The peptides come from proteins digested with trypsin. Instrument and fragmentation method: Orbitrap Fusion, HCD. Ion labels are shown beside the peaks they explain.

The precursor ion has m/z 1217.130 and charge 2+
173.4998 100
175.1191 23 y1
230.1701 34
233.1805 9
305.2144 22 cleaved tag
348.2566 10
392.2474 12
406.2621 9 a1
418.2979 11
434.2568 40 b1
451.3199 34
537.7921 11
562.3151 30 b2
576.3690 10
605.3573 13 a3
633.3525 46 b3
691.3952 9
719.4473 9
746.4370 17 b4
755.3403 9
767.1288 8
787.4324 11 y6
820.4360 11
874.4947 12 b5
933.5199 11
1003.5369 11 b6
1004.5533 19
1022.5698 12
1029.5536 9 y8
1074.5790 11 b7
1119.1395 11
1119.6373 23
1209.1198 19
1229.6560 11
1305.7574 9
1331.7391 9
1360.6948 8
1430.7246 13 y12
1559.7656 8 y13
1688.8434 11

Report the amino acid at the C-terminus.
Residue: arginine (R).

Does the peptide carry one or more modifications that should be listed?
Yes, this peptide has a TMTpro tag on the N-terminus.

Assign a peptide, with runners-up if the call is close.
[TMTpro]-EQALQEAMAQLEQLELER
How sure: almost certain
Next best: -

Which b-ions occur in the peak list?
b1, b2, b3, b4, b5, b6 and b7.